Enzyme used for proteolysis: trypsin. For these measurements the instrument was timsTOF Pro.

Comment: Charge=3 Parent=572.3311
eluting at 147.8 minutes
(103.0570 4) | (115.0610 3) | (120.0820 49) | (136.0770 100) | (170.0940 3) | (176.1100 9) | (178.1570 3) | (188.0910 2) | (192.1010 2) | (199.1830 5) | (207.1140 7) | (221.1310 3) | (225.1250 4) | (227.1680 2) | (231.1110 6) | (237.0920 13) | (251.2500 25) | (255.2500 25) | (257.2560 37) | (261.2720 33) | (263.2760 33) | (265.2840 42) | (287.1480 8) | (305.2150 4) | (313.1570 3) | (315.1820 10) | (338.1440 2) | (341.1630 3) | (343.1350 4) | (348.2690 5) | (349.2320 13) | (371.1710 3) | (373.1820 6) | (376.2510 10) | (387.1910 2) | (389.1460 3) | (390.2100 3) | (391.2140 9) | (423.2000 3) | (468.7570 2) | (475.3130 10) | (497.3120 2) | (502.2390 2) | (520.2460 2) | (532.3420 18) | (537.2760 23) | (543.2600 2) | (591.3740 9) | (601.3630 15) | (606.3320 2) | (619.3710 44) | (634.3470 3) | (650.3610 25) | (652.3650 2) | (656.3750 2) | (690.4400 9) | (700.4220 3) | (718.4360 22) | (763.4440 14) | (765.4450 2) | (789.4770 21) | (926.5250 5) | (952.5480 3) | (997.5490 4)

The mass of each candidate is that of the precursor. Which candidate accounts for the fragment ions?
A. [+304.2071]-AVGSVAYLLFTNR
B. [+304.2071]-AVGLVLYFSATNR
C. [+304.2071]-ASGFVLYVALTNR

A. Matched ions (b and y): 12 for A, 4 for B and 2 for C.

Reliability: very high, 99%
Identified fragments: 120.0820 is immonium F, 136.0770 is immonium Y, 305.2150 is whole tag, 373.1820 is y3-NH3, 376.2510 is b1, 390.2100 is y3, 475.3130 is b2, 520.2460 is y4-NH3, 532.3420 is b3, 537.2760 is y4, 591.3740 is a4, 601.3630 is b4-H2O, 619.3710 is b4, 650.3610 is y5, 700.4220 is b5-H2O, 718.4360 is b5, 763.4440 is y6, 789.4770 is b6, 952.5480 is b7, 997.5490 is y8